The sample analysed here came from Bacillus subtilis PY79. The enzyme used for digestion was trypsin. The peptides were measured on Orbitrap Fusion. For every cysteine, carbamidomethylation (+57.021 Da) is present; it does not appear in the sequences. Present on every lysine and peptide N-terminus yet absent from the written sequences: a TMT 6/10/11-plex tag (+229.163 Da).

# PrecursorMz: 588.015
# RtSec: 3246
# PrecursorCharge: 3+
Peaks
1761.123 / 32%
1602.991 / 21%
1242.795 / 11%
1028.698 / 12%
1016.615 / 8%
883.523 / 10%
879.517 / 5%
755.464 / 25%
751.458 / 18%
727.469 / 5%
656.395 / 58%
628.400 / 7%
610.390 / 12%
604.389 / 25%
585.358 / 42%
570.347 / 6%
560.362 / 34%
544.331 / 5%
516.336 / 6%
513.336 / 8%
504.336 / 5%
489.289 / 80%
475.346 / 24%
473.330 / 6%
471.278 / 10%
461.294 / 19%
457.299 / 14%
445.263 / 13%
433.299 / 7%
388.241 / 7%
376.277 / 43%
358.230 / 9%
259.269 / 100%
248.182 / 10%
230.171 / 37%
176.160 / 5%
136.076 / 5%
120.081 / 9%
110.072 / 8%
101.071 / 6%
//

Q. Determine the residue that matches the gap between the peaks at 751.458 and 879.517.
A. A gap of 128.059 fits glutamine (Q), residue mass 128.059.

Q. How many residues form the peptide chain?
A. It has 11 residues.

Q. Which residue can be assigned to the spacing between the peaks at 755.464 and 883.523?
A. Gap 128.059: glutamine (Q), residue mass 128.059.

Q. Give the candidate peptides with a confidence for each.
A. QVQAVQQFEVK
P(correct): 99%

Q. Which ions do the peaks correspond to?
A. 101.07 imm(Q), 120.08 imm(F), 230.17 tag ion, 358.23 b1+, 376.28 y1+, 457.30 b2+, 475.35 y2+, 585.36 b3+, 604.39 y3+, 628.40 a4+, 656.40 b4+, 727.47 a5+, 751.46 y4+, 755.46 b5+, 879.52 y5+, 883.52 b6+

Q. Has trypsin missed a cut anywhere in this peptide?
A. None present.

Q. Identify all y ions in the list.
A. y1, y2, y3, y4 and y5.

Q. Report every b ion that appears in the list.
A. b1, b2, b3, b4, b5 and b6.